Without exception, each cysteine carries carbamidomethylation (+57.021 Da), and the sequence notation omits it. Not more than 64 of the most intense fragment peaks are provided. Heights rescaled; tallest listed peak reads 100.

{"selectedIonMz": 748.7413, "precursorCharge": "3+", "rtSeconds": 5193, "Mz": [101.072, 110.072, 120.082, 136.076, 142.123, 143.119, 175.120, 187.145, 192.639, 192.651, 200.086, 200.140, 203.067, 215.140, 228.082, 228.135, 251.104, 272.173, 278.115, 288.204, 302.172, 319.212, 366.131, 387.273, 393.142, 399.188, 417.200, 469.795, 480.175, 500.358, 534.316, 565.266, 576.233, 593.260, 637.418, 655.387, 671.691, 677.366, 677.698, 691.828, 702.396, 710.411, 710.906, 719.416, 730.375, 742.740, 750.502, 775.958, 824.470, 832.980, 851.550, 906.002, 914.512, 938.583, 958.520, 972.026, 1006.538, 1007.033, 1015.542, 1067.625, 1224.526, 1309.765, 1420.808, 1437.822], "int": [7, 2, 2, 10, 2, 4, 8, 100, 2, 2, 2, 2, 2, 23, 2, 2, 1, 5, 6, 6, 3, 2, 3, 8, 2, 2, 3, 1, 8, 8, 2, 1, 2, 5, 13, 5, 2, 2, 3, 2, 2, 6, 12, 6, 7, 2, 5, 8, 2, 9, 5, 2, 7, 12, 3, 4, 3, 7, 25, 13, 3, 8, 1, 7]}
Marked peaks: y(2) +RL 288.204, y(4) +VL 500.358, y(6) +HL 750.502, y(12) 1437.822, y(12)^2+ 719.416, y(13)^2+ +I 775.958, y(14)^2+ +N 832.980, y(15)^2+ +Y 914.512, y(16)^2+ +D 972.026, y(17)^2+ +S 1015.542, y(17)^3+ 677.366, b(2) +TL 215.140, b(3) +S 302.172, b(4) +D 417.200, y(12)-NH3 1420.808, y(12)-H2O^2+ 710.411, y(12)-NH3^2+ 710.906, y(14)-NH3^2+ 824.470, y(15)-NH3^2+ 906.002, y(17)-H2O^2+ 1006.538, y(17)-NH3^2+ 1007.033, b(4)-H2O 399.188, a(2) 187.145, prec-H2O^3+ 742.740, imm. H 110.072, imm. Y 136.076, y(17)^3+ 13C 677.698
Peptide call: TLSDYNIQ[Deamidated]KESTLHLVLRL, probability 90%
PTMs: deamidation on Q8
Formula: C100H166N26O32
Calculated mass: 2243.2161 Da
Precursor mass error: -6.3 ppm
Bond coverage: 9 of 18
Residues whose order the peaks leave open: T1-L2, Q8-L13, H14-L15, V16-L17, R18-L19

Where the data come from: The analysed material came from Homo sapiens. Sample details: material: saliva; clinical group: healthy. Fragmentation used: HCD.